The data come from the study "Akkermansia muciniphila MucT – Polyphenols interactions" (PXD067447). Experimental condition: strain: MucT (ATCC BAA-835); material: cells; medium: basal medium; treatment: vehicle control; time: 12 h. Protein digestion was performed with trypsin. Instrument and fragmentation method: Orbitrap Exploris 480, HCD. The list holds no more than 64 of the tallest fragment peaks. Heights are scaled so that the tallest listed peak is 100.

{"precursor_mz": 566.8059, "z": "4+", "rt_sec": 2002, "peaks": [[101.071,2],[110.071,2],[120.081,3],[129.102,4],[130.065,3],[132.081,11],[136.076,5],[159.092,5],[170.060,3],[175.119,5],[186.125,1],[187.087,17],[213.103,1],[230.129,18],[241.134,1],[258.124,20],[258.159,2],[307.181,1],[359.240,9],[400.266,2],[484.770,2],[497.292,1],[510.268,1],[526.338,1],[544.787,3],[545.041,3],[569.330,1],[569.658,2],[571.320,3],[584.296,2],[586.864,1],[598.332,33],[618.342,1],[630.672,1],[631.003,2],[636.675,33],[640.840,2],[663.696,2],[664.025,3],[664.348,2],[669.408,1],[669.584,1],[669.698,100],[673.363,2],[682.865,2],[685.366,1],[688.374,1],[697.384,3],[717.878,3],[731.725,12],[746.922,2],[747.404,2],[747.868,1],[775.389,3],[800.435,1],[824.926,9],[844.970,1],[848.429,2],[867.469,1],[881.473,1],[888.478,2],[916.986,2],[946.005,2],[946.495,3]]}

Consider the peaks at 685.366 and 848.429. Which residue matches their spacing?
The interval measures 163.063 and matches tyrosine (Y), residue mass 163.063.

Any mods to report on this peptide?
Negative.

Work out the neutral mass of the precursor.
2263.194 Da, where the mass equals 4 times (m/z − 1.00728).

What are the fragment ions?
175.119 y1 | 359.240 y3 | 571.320 y5 | 685.366 y6 | 848.429 y7 | 584.296 y9^2+ | 640.840 y10^2+ | 697.384 y11^2+ | 746.922 y12^2+ | 598.332 y15^3+ | 636.675 y16^3+ | 669.698 y17^3+ | 731.725 y18^3+ | 258.124 b2 | 688.374 y11-18^2+ | 844.970 y14-17^2+ | 888.478 y15-17^2+ | 946.005 y16-17^2+ | 230.129 a2 | 136.076 imm(Y) | 159.092 imm(W)

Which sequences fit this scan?
AWVDSGRVLLYRYNPDLAR
Probability: 0.99